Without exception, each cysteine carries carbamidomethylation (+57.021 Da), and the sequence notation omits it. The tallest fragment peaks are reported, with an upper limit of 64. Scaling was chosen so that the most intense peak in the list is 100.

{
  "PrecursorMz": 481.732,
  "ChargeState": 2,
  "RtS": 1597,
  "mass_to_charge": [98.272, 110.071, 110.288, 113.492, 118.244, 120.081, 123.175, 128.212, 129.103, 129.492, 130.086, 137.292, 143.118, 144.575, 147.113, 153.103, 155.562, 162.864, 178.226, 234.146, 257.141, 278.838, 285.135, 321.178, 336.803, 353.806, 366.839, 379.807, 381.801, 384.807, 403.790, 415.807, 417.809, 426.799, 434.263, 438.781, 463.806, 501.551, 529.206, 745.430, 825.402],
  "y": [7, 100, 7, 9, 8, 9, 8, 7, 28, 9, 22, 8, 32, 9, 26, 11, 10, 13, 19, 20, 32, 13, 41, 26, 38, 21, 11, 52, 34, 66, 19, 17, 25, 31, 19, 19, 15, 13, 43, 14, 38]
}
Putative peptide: HFEDISSK
Chance of being right: 0.99
Other possibilities: -
PTMs: none; Calculated monoisotopic mass: 961.4505 Da; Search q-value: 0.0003; From protein: P-type sodium-transporting ATPase4 (PBANKA_0610400, A0A509AJJ3); Neutral mass: 961.449 Da
Fragment annotation: imm H (110.071), imm F (120.081), y1-H2O (129.103), y1-NH3 (130.086), y1 (147.113), y2 (234.146), a2 (257.141), b2 (285.135), y3 (321.178), y4 (434.263), b4 (529.206), y7 (825.402)

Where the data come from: The sample originates from Plasmodium berghei ANKA. Experimental condition: strain: ANKA. Digestion enzyme: trypsin. Run on Orbitrap Fusion Lumos.